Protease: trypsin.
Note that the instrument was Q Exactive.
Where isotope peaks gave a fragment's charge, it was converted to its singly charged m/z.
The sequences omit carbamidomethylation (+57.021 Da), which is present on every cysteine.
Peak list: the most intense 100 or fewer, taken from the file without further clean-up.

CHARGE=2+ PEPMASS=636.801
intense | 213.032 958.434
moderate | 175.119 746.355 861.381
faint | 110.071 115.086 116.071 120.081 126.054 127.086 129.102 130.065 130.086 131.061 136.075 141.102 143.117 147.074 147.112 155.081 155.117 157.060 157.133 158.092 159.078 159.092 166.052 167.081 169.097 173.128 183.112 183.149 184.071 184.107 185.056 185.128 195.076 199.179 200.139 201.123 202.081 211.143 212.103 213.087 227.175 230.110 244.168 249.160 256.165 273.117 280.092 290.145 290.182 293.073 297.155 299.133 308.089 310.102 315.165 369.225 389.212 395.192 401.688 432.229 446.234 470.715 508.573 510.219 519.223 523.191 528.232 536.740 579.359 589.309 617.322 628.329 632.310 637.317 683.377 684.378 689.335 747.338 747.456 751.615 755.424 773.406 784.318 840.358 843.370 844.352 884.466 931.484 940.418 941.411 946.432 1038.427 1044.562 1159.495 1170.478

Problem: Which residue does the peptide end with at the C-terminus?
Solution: R (arginine).

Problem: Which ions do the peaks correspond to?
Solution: y1-NH3 158.09, immonium W 159.09, a2 173.13, y1 175.12, b2-H2O 183.11, SN-H2O internal 184.07, NP-CO internal 184.11, b2 201.12, SN internal 202.08, NP internal 212.10, PN(deam) internal 213.09, y2-NH3 273.12, y2 290.15, b3-H2O 297.16, SNP internal 299.13, b3 315.17, y3 389.21, b4-NH3 395.19, y4 446.23, y9-H2O²⁺ 470.72, b5-NH3 510.22, y10-NH3²⁺ 528.23, y10²⁺ 536.74, y5 632.31, y6 689.34, y7 746.36, y8-H2O 843.37, y8-NH3 844.35, y8 861.38, y9-H2O 940.42, y9-NH3 941.41, y9 958.43

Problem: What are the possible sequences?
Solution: LSNPN(deam)GGWGVDR
Est. probability: 98%
Alternative assignments: none close

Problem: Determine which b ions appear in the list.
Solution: b2 and b3.

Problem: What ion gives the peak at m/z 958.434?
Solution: The ion y9 gives the peak at m/z 958.434; it corresponds to the last 9 residues (PNGGWGVDR), charge 1+.